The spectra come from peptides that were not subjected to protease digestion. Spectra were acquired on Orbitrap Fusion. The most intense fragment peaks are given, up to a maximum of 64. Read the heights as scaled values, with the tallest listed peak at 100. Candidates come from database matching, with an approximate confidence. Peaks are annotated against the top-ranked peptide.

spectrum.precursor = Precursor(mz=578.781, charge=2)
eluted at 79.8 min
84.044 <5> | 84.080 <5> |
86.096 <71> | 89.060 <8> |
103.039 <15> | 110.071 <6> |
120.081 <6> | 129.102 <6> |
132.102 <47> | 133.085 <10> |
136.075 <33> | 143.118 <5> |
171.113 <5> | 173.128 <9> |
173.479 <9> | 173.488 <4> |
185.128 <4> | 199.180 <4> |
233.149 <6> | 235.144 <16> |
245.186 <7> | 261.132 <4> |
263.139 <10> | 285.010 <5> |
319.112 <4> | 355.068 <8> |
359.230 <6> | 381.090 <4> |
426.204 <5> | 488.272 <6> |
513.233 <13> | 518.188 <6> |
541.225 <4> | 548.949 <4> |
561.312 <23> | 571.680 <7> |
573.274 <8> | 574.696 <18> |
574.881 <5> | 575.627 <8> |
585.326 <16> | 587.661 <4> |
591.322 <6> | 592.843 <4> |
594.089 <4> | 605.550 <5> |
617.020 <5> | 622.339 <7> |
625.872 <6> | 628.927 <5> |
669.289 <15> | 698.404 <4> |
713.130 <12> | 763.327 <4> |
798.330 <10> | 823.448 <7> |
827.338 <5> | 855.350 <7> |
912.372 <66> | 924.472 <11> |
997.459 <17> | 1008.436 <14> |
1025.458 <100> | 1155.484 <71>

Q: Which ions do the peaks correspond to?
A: 84.044 -> immonium E-18; 86.096 -> immonium L/I; 132.102 -> y1; 136.075 -> immonium Y; 143.118 -> int GL-28; 171.113 -> int GL; 235.144 -> a2; 245.186 -> y2; 263.139 -> b2; 359.230 -> y4; 426.204 -> b3; 488.272 -> y5; 513.233 -> a4; 541.225 -> b4; 669.289 -> b5; 798.330 -> b6; 855.350 -> b7; 912.372 -> b8; 997.459 -> a9; 1008.436 -> b9-17; 1025.458 -> b9

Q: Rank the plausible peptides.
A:
1. YVYDQEGGLL - 0.99

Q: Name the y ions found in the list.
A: y1, y2, y4 and y5.

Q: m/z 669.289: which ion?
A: For m/z 669.289, the assignment is b5: the first 5 residues (YVYDQ), charge 1+.

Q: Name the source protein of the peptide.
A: Fanconi anemia core complex-associated protein 100 (FAAP100, Q0VG06), residues 45 to 54.

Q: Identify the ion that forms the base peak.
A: It is b9 at m/z 1025.458: the first 9 residues (YVYDQEGGL), charge 1+.